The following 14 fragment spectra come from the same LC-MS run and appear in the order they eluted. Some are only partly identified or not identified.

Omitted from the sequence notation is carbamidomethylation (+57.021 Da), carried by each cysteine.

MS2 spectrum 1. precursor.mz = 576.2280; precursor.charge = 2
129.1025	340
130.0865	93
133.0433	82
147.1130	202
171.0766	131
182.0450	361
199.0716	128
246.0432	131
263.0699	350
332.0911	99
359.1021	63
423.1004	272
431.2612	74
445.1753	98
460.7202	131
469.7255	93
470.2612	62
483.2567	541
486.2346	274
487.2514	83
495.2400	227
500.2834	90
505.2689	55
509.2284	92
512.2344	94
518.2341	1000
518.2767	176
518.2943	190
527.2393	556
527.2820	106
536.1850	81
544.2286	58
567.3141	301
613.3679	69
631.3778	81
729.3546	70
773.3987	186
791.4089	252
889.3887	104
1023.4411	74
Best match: DM[Oxidation]CLSS[Phospho]SKK (55%) / DM[Oxidation]CLSSS[Phospho]KK (30%) / DM[Oxidation]CLS[Phospho]SSKK (10%)
The site of the modification is ambiguous.
Annotated peaks for the first candidate: 147.1130 -> y1 | 729.3546 -> y6 | 889.3887 -> y7 | 263.0699 -> b2 | 423.1004 -> b3 | 536.1850 -> b4 | 129.1025 -> y1-H2O | 130.0865 -> y1-NH3 | 431.2612 -> y4-H3PO4 | 518.2943 -> y5-H3PO4 | 631.3778 -> y6-H3PO4 | 791.4089 -> y7-H3PO4 | 469.7255 -> y8-H3PO4++ | 199.0716 -> b2-CH4SO | 359.1021 -> b3-CH4SO | 527.2393 -> precursor-H3PO4++ | 544.2286 -> precursor-CH4SO++ | 133.0433 -> imm(C(cam))

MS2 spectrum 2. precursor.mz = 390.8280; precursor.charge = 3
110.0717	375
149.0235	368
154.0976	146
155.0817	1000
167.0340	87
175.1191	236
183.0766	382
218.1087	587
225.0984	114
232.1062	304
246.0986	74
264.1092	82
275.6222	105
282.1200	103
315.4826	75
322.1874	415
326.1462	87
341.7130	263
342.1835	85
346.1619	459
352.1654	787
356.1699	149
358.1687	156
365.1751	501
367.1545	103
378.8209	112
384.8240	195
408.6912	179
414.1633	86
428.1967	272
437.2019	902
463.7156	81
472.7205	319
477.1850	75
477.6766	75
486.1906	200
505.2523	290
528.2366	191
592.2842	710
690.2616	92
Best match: QAGSHSNS[Phospho]FR (90%) / QAGSHS[Phospho]NSFR (5%)
The site of the modification is ambiguous.
Modified residues: phosphorylation on S8 | Intensity explained: 55% | Backbone bonds with an ion: 5 of 9 | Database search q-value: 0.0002 | Order taken from the database: Q1-A2, G3-S4, S6-S8
Annotated peaks for the first candidate: 175.1191 -> y1 | 322.1874 -> y2 | 690.2616 -> y5 | 414.1633 -> y6++ | 486.1906 -> y8++ | 505.2523 -> y4-H3PO4 | 592.2842 -> y5-H3PO4 | 365.1751 -> y6-H3PO4++ | 408.6912 -> y7-H3PO4++ | 437.2019 -> y8-H3PO4++ | 477.1850 -> y8-H2O++ | 477.6766 -> y8-NH3++ | 472.7205 -> y9-H3PO4++ | 183.0766 -> b2-NH3 | 326.1462 -> b4-H2O | 232.1062 -> b5-H2O++ | 275.6222 -> b6-H2O++ | 358.1687 -> precursor-H3PO4+++ | 384.8240 -> precursor-H2O+++ | 225.0984 -> int SH | 264.1092 -> int GSH-H2O | 282.1200 -> int GSH | 110.0717 -> imm(H)

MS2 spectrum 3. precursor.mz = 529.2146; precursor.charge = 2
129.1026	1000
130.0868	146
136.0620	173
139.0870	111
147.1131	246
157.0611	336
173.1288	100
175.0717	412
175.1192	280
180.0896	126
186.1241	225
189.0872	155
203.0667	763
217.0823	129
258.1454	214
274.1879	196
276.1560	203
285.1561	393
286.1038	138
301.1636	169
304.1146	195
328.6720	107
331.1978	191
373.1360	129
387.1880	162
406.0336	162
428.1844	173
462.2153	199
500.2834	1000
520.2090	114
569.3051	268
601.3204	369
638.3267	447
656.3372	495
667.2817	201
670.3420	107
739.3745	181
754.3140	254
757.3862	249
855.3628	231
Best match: SDTSS[Phospho]PEVR (99%)
Modified residues: phosphorylation on S5 | Intensity explained: 55% | Backbone bonds with an ion: 6 of 8 | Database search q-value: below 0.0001 | Order taken from the database: S1-D2, P6-E7
Annotated peaks: 175.1192 -> y1 | 274.1879 -> y2 | 500.2834 -> y4 | 667.2817 -> y5 | 754.3140 -> y6 | 855.3628 -> y7 | 428.1844 -> y7++ | 203.0667 -> b2 | 304.1146 -> b3 | 569.3051 -> y5-H3PO4 | 285.1561 -> y5-H3PO4++ | 656.3372 -> y6-H3PO4 | 328.6720 -> y6-H3PO4++ | 757.3862 -> y7-H3PO4 | 286.1038 -> b3-H2O | 373.1360 -> b4-H2O | 175.0717 -> a2 | 520.2090 -> precursor-H2O++ | 189.0872 -> int TS | 217.0823 -> int DT

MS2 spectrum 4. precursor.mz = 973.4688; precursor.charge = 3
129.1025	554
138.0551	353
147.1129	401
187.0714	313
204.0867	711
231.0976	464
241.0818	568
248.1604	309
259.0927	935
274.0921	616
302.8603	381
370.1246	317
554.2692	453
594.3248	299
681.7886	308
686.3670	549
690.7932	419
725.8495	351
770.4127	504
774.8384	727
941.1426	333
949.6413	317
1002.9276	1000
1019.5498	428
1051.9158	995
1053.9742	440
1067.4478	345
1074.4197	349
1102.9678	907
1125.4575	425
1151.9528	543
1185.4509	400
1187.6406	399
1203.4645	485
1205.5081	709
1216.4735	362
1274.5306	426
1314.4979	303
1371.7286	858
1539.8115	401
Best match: RASNEKESAAPAS[Phospho]PAPSPAPSPTPAPPQK (25%) / RAS[Phospho]NEKESAAPASPAPSPAPSPTPAPPQK (15%) / RASNEKES[Phospho]AAPASPAPSPAPSPTPAPPQK (15%)
The site of the modification is ambiguous.
Annotated peaks for the first candidate: 147.1129 -> y1 | 1019.5498 -> y10 | 1187.6406 -> y12 | 594.3248 -> y12++ | 1371.7286 -> y14 | 1539.8115 -> y16 | 770.4127 -> y16++ | 129.1025 -> y1-H2O | 681.7886 -> b13-NH3++

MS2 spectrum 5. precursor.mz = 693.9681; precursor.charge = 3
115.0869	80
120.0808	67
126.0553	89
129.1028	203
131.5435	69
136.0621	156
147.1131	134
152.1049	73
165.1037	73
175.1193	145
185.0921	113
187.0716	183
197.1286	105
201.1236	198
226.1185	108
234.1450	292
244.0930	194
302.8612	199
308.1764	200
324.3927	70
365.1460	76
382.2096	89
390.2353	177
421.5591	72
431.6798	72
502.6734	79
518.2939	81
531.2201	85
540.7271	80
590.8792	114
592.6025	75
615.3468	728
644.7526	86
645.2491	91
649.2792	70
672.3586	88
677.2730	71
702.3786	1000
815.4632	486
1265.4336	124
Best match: QPSS[Phospho]PSGEGDGGELSPQGVSK (60%) / QPS[Phospho]SPSGEGDGGELSPQGVSK (15%) / QPSSPS[Phospho]GEGDGGELSPQGVSK (15%)
The site of the modification is ambiguous.
Annotated peaks for the first candidate: 147.1131 -> y1 | 234.1450 -> y2 | 390.2353 -> y4 | 518.2939 -> y5 | 615.3468 -> y6 | 308.1764 -> y6++ | 702.3786 -> y7 | 815.4632 -> y8 | 226.1185 -> b2 | 1265.4336 -> b13 | 129.1028 -> y1-H2O | 185.0921 -> int PS | 187.0716 -> int GE | 201.1236 -> int LS | 244.0930 -> int GEG | 382.2096 -> int PQGV

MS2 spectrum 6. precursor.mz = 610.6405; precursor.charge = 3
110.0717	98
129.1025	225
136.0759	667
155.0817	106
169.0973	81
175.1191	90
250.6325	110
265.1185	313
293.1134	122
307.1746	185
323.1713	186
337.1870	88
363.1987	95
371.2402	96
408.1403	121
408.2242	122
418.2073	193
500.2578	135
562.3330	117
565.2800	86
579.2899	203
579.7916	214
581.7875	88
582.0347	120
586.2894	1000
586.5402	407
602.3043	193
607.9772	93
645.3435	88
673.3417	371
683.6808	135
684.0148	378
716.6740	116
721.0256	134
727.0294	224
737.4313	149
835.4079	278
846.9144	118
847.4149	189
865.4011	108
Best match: GHAPPAAAPGPAPLSS[Phospho]PVR (70%) / GHAPPAAAPGPAPLS[Phospho]SPVR (15%)
The site of the modification is ambiguous.
Annotated peaks for the first candidate: 175.1191 -> y1 | 371.2402 -> y3 | 835.4079 -> y7 | 418.2073 -> y7++ | 579.2899 -> y11++ | 602.3043 -> b7 | 673.3417 -> b8 | 737.4313 -> y7-H3PO4 | 645.3435 -> a8 | 323.1713 -> int APGP | 337.1870 -> int APPA | 408.2242 -> int PPAAA | 110.0717 -> imm(H) | 579.7916 -> y11++ isotope

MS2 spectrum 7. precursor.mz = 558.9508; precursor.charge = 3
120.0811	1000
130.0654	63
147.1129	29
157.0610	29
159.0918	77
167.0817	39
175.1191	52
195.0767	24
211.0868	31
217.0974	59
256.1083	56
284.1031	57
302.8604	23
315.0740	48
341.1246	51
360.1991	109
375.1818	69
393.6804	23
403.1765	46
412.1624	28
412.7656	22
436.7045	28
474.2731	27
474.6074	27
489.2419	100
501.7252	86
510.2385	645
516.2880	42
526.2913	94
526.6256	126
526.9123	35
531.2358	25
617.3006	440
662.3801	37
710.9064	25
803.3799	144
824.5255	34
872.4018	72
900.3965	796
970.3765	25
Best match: SS[Phospho]PEIQEPIKPLEK (45%) / S[Phospho]SPEIQEPIKPLEK (45%)
The site of the modification is ambiguous.
Annotated peaks for the first candidate: 147.1129 -> y1 | 824.5255 -> y7 | 412.7656 -> y7++ | 662.3801 -> y11++ | 710.9064 -> y12++ | 474.2731 -> y12+++ | 157.0610 -> b2-H3PO4 | 526.2913 -> precursor-H3PO4+++ | 474.6074 -> y12+++ isotope | 526.6256 -> precursor-H3PO4+++ isotope

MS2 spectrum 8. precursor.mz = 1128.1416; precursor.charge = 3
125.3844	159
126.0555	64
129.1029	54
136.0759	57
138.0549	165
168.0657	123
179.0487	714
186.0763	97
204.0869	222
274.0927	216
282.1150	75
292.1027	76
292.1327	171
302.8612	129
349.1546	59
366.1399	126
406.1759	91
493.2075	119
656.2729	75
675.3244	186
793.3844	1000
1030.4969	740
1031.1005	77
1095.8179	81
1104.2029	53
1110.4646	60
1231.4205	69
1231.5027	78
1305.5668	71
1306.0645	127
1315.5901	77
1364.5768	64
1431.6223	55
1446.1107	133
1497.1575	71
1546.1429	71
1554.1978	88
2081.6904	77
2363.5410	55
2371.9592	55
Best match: KKS[Phospho]PAT[Phospho]PQAKPDGVTATAADEEEDEYSGGLC (80%)
Annotated peaks: 179.0487 -> y1 | 292.1327 -> y2 | 349.1546 -> y3 | 406.1759 -> y4 | 493.2075 -> y5 | 656.2729 -> y6 | 1305.5668 -> y25++ | 129.1029 -> b2++ | 1546.1429 -> b29++ | 204.0869 -> b3-NH3++ | 675.3244 -> b6-H3PO4 | 1497.1575 -> b29-H3PO4++ | 136.0759 -> imm(Y) | 1306.0645 -> y25++ isotope

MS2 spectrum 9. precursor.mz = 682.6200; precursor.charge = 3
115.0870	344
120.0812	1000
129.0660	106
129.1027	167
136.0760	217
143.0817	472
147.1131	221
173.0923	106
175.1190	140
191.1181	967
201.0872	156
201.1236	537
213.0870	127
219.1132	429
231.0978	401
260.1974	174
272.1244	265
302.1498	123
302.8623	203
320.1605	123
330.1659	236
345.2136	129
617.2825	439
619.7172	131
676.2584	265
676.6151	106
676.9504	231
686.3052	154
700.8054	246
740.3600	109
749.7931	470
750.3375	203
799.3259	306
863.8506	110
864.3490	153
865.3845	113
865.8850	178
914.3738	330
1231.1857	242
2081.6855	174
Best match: AFTEVFLDDSHS[Phospho]PANCR (95%)
Modified residues: phosphorylation on S12 | Intensity explained: 66% | Backbone bonds with an ion: 8 of 16 | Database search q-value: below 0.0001 | Order taken from the database: A1-F2, E4-V5, D8-S12, P13-A14, N15-C16
Annotated peaks: 175.1190 -> y1 | 617.2825 -> y5 | 619.7172 -> y10++ | 676.2584 -> y11++ | 749.7931 -> y12++ | 863.8506 -> y14++ | 914.3738 -> y15++ | 219.1132 -> b2 | 320.1605 -> b3 | 799.3259 -> b14++ | 686.3052 -> y6-H3PO4 | 700.8054 -> y12-H3PO4++ | 865.3845 -> y15-H3PO4++ | 302.1498 -> b3-H2O | 750.3375 -> b14-H3PO4++ | 191.1181 -> a2 | 676.6151 -> precursor-H2O+++ | 676.9504 -> precursor-NH3+++ | 213.0870 -> int TE-H2O | 231.0978 -> int TE | 330.1659 -> int TEV | 120.0812 -> imm(F) | 864.3490 -> y14++ isotope | 865.8850 -> y15-H3PO4++ isotope

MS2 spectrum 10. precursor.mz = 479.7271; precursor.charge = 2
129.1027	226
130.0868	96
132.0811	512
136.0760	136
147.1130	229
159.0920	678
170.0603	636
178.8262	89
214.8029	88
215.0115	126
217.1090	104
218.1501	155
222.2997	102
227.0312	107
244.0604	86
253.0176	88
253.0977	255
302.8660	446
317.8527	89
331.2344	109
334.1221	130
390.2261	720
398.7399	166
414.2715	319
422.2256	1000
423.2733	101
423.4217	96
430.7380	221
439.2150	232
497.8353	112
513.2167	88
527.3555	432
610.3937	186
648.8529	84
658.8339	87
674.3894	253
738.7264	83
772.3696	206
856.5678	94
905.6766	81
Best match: WM[Oxidation]LT[Phospho]LAK (99%)
Modified residues: oxidation on M2 and phosphorylation on T4 | Intensity explained: 34% | Backbone bonds with an ion: 5 of 6 | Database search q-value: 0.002 | Order taken from the database: L3-T4
Annotated peaks: 147.1130 -> y1 | 218.1501 -> y2 | 331.2344 -> y3 | 772.3696 -> y6 | 334.1221 -> b2 | 129.1027 -> y1-H2O | 130.0868 -> y1-NH3 | 414.2715 -> y4-H3PO4 | 527.3555 -> y5-H3PO4 | 674.3894 -> y6-H3PO4 | 430.7380 -> precursor-H3PO4++ | 159.0920 -> imm(W)

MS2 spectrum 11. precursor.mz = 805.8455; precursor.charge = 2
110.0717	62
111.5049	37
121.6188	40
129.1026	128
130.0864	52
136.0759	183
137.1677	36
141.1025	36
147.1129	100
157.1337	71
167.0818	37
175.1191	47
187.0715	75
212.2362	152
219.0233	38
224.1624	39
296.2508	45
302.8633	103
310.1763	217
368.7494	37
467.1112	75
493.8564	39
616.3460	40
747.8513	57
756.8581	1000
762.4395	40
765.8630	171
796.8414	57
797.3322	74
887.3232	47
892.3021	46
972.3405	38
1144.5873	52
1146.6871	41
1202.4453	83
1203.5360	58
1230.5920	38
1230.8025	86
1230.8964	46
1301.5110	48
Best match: GRS[Phospho]FMNNWEVYK (90%)
Modified residues: phosphorylation on S3 | Intensity explained: 56% | Backbone bonds with an ion: 4 of 11 | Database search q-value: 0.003 | Order taken from the database: G1-N7, W8-E9
Annotated peaks: 147.1129 -> y1 | 310.1763 -> y2 | 887.3232 -> b7 | 1202.4453 -> b9 | 1301.5110 -> b10 | 129.1026 -> y1-H2O | 130.0864 -> y1-NH3 | 1203.5360 -> b10-H3PO4 | 756.8581 -> precursor-H3PO4++ | 796.8414 -> precursor-H2O++ | 797.3322 -> precursor-NH3++ | 136.0759 -> imm(Y)

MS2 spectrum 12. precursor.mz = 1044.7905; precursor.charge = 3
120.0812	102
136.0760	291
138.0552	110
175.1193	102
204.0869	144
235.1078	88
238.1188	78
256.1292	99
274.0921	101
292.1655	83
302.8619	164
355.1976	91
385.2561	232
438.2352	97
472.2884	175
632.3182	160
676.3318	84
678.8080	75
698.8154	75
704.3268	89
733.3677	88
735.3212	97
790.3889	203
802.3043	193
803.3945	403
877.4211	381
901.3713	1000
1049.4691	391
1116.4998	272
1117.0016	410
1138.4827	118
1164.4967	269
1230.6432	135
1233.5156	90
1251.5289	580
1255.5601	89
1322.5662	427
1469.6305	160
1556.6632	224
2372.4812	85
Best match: KYS[Phospho]DVEVPASVTGYSFASDGDSGTCSPLR (98%)
Modified residues: phosphorylation on S3 | Intensity explained: 88% | Backbone bonds with an ion: 18 of 28 | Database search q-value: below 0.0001 | Order taken from the database: K1-Y2, S3-E6, P8-V11, G13-Y14, G20-D21, P27-L28
Annotated peaks: 175.1193 -> y1 | 385.2561 -> y3 | 472.2884 -> y4 | 632.3182 -> y5 | 733.3677 -> y6 | 790.3889 -> y7 | 877.4211 -> y8 | 1049.4691 -> y10 | 1164.4967 -> y11 | 1251.5289 -> y12 | 1322.5662 -> y13 | 1469.6305 -> y14 | 735.3212 -> y14++ | 1556.6632 -> y15 | 1116.4998 -> y22++ | 292.1655 -> b2 | 802.3043 -> b6 | 901.3713 -> b7 | 1255.5601 -> b11 | 678.8080 -> b12++ | 1233.5156 -> y12-H2O | 704.3268 -> b6-H3PO4 | 803.3945 -> b7-H3PO4 | 1138.4827 -> b10-H2O | 235.1078 -> int SF | 238.1188 -> int PAS-H2O | 256.1292 -> int PAS | 355.1976 -> int VPAS | 120.0812 -> imm(F) | 136.0760 -> imm(Y) | 1117.0016 -> y22++ isotope

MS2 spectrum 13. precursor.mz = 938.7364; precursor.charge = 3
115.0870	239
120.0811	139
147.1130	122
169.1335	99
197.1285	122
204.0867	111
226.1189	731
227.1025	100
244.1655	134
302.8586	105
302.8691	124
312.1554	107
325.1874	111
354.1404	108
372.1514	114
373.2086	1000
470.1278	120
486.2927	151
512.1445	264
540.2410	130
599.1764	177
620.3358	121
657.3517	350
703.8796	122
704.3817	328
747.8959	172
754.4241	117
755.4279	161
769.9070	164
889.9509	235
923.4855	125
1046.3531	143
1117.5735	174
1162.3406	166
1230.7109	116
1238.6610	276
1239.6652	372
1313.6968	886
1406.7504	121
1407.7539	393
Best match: [Gln->pyro-Glu]-QSSM[Oxidation]DS[Phospho]EGNFNPQPVDTSNITIPEK (35%) / [Gln->pyro-Glu]-QSS[Phospho]M[Oxidation]DSEGNFNPQPVDTSNITIPEK (30%) / [Gln->pyro-Glu]-QS[Phospho]SM[Oxidation]DSEGNFNPQPVDTSNITIPEK (25%)
The site of the modification is ambiguous.
Annotated peaks for the first candidate: 147.1130 -> y1 | 373.2086 -> y3 | 486.2927 -> y4 | 1117.5735 -> y10 | 1313.6968 -> y12 | 657.3517 -> y12++ | 769.9070 -> y14++ | 1162.3406 -> b10 | 312.1554 -> int PVD | 325.1874 -> int QPV | 120.0811 -> imm(F)

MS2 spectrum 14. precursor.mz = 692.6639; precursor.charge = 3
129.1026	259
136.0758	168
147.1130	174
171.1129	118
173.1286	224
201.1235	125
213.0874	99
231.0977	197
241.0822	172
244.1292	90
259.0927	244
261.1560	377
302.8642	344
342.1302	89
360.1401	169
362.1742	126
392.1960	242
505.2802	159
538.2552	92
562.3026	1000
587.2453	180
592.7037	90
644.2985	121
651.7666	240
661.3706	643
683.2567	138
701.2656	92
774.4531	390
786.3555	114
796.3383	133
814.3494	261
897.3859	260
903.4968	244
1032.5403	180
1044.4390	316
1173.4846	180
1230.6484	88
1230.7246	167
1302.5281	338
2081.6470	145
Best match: FRS[Phospho]ETITEEELVGLMNK (98%)
Modified residues: phosphorylation on S3 | Intensity explained: 82% | Backbone bonds with an ion: 11 of 16 | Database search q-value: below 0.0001 | Order taken from the database: F1-T5, T7-E8
Annotated peaks: 147.1130 -> y1 | 261.1560 -> y2 | 392.1960 -> y3 | 505.2802 -> y4 | 562.3026 -> y5 | 661.3706 -> y6 | 774.4531 -> y7 | 903.4968 -> y8 | 1032.5403 -> y9 | 701.2656 -> b5 | 814.3494 -> b6 | 1044.4390 -> b8 | 1173.4846 -> b9 | 587.2453 -> b9++ | 1302.5281 -> b10 | 651.7666 -> b10++ | 786.3555 -> b13++ | 129.1026 -> y1-H2O | 244.1292 -> y2-NH3 | 683.2567 -> b5-H2O | 342.1302 -> b5-H2O++ | 796.3383 -> b6-H2O | 897.3859 -> b7-H2O | 538.2552 -> b9-H3PO4++ | 171.1129 -> int GL | 213.0874 -> int ET-H2O | 231.0977 -> int ET | 241.0822 -> int EE-H2O | 259.0927 -> int EE | 360.1401 -> int TEE

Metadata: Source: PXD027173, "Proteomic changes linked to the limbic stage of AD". Sample: Homo sapiens. Protein cleavage by trypsin. MS instrument: Q Exactive HF | fragmentation: HCD.